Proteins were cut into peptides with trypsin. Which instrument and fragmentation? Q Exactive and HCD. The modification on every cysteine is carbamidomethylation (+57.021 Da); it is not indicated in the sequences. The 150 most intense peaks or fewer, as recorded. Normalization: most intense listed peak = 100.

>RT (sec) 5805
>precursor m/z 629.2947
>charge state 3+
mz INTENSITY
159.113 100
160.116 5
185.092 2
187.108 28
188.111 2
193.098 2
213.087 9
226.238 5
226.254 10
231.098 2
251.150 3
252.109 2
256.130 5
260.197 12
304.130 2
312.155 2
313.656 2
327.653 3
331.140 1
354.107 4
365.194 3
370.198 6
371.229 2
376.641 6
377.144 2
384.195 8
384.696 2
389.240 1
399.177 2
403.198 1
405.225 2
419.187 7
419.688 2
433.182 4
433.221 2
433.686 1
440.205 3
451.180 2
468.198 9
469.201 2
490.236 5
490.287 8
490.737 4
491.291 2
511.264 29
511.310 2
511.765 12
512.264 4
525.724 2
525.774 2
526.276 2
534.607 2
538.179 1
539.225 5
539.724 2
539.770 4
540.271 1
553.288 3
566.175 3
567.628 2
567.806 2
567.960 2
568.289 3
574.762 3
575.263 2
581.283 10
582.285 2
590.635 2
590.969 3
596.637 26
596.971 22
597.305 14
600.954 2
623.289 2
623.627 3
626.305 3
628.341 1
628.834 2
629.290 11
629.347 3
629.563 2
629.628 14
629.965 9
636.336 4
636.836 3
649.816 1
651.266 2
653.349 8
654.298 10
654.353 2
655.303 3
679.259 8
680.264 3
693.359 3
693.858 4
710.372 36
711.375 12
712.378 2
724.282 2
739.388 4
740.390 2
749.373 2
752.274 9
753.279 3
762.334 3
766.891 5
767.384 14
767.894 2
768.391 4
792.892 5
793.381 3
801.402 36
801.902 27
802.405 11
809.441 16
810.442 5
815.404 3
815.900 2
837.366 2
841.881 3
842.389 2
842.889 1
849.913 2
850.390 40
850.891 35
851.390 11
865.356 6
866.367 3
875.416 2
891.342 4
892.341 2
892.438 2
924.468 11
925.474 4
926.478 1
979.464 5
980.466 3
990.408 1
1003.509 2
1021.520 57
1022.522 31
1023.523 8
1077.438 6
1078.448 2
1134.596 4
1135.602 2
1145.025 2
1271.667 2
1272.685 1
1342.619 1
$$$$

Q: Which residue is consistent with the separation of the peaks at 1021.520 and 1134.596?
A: The spacing of 113.076 matches leucine or isoleucine (L/I), whose residue mass is 113.084.

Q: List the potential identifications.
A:
1. SVS[Phospho]FNHLPDVGYTELK (prob. 0.99)

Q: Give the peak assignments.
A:
- 260.197: y2 +LK
- 389.240: y3 +E
- 490.287: y4 +T
- 653.349: y5 +Y
- 710.372: y6 +G
- 809.441: y7 +V
- 405.225: y7(2+)
- 924.468: y8 +D
- 1021.520: y9 +P
- 511.264: y9(2+)
- 1134.596: y10 +L
- 567.806: y10(2+)
- 1271.667: y11 +H
- 636.336: y11(2+)
- 693.359: y12(2+) +N
- 766.891: y13(2+) +F
- 850.390: y14(2+) +S[Phospho]
- 187.108: b2 +SV
- 354.107: b3 +S[Phospho]
- 752.274: b6 +FNH
- 376.641: b6(2+)
- 865.356: b7 +L
- 433.182: b7(2+)
- 1077.438: b9 +PD
- 539.225: b9(2+)
- 371.229: y3-H2O
- 1003.509: y9-H2O
- 801.402: y14-H3PO4(2+)
- 841.881: y14-NH3(2+)
- 256.130: b3-H3PO4
- 403.198: b4-H3PO4
- 654.298: b6-H3PO4
- 327.653: b6-H3PO4(2+)
- 767.384: b7-H3PO4
- 384.195: b7-H3PO4(2+)
- 979.464: b9-H3PO4
- 490.236: b9-H3PO4(2+)
- 539.770: b10-H3PO4(2+)
- 649.816: b12-H3PO4(2+)
- 159.113: a2
- 724.282: a6
- 837.366: a7
- 596.637: parent-H3PO4(3+)
- 623.289: parent-H2O(3+)
- 623.627: parent-NH3(3+)
- 185.092: internal PD-CO
- 213.087: internal PD
- 231.098: internal TE
- 251.150: internal HL
- 252.109: internal NH
- 312.155: internal PDV
- 365.194: internal NHL
- 399.177: internal FNH
- 451.180: internal GYTE
- 512.264: internal FNHL
- 566.175: internal S[Phospho]FNH
- 160.116: a2 iso1
- 188.111: b2 iso1
- 377.144: b6(2+) iso1
- 384.696: b7-H3PO4(2+) iso1
- 433.686: b7(2+) iso1
- 490.737: b9-H3PO4(2+) iso1
- 491.291: y4 iso1
- 511.765: y9(2+) iso1
- 539.724: b9(2+) iso1
- 540.271: b10-H3PO4(2+) iso1
- 596.971: parent-H3PO4(3+) iso1
- 597.305: parent-H3PO4(3+) iso2
- 636.836: y11(2+) iso1
- 654.353: y5 iso1
- 655.303: b6-H3PO4 iso1
- 693.858: y12(2+) iso1
- 711.375: y6 iso1
- 712.378: y6 iso2
- 753.279: b6 iso1
- 768.391: b7-H3PO4 iso1
- 801.902: y14-H3PO4(2+) iso1
- 802.405: y14-H3PO4(2+) iso2
- 810.442: y7 iso1
- 842.389: y14-NH3(2+) iso1
- 842.889: y14-NH3(2+) iso2
- 850.891: y14(2+) iso1
- 851.390: y14(2+) iso2
- 866.367: b7 iso1
- 925.474: y8 iso1
- 926.478: y8 iso2
- 980.466: b9-H3PO4 iso1
- 1022.522: y9 iso1
- 1023.523: y9 iso2
- 1078.448: b9 iso1
- 1135.602: y10 iso1

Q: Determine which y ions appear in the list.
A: y2, y3, y4, y5, y6, y7, y8, y9, y10, y11, y12, y13 and y14.

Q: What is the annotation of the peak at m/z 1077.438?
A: m/z 1077.438 = b9; the first 9 residues (SVSFNHLPD), charge 1+.